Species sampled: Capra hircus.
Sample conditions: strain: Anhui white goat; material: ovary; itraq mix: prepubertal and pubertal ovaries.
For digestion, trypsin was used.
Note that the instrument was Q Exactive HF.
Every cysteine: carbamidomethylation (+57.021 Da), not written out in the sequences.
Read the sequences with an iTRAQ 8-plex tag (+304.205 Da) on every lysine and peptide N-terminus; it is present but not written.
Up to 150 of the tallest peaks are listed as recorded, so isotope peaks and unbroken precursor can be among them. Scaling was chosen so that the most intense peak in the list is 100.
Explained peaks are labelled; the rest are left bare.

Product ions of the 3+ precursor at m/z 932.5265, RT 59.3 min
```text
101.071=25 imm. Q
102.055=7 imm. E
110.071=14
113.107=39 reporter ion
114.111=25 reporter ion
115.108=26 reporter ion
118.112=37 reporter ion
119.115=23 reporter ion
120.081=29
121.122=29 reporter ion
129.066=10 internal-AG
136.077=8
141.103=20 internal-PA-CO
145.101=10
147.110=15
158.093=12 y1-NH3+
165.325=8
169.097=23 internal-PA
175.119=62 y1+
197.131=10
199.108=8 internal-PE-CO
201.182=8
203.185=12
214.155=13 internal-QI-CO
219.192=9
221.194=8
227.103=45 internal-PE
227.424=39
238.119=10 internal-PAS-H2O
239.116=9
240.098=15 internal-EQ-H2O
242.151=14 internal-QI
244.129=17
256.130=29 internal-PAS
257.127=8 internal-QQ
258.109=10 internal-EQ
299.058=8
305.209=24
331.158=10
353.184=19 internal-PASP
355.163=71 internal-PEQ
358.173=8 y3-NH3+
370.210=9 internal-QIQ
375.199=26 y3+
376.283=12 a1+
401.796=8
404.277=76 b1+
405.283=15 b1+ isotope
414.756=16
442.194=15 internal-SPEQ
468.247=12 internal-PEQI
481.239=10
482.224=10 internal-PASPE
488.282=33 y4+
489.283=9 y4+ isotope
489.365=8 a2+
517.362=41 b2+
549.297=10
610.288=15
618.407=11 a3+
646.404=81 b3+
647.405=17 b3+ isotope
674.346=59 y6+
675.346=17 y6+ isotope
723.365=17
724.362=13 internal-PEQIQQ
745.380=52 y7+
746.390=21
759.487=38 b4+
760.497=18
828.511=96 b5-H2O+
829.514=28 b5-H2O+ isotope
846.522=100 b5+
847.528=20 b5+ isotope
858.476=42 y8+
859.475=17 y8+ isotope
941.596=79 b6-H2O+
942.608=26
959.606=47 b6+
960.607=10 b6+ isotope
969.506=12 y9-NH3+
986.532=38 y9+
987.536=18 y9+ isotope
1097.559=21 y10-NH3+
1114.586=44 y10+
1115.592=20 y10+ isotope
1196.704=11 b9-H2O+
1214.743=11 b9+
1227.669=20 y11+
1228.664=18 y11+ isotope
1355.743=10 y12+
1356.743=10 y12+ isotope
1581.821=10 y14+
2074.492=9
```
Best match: VLELSIPASPEQIQQLAGEIAER (90%)
Modifications: only the fixed ones | Theoretical neutral mass: 2794.5383 Da | Matched intensity: 83% | Bonds covered: 17 of 22 | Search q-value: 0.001 | Stretches of unproven order: P7-S9, P10-E11, G18-E19, A21-E22